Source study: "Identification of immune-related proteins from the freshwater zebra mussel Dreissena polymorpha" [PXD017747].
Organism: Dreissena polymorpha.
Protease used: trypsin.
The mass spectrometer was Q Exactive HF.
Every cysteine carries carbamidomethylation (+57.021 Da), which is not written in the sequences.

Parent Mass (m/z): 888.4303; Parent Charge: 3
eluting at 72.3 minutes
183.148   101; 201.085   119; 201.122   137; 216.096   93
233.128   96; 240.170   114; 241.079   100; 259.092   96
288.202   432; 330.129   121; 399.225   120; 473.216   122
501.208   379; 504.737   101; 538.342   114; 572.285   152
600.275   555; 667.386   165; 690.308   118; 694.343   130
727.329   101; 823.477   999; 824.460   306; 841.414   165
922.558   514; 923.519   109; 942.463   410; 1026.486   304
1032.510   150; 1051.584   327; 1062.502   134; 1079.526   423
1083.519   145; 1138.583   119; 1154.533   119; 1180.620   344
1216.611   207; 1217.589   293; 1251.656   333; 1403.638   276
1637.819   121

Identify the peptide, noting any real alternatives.
1. TFDHVPSEIGAEEAEEVGVEHLLR 90%

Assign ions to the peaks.
201.09 = int. AE | 241.08 = int. EE-H2O | 259.09 = int. EE | 288.20 = y2 | 330.13 = int. AEE | 473.22 = a4 | 501.21 = b4 | 504.74 = b9-H2O(2+) | 538.34 = y4 | 600.28 = b5 | 667.39 = y5 | 823.48 = y7 | 1026.49 = b9 | 1032.51 = y19(2+) | 1051.58 = y9 | 1083.52 = b10 | 1154.53 = b11 | 1180.62 = y10 | 1251.66 = y11 | 1637.82 = y15

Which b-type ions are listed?
b4, b5, b9, b10 and b11.

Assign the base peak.
mz=823.477; ion=y7; description=the last 7 residues (GVEHLLR), charge 1+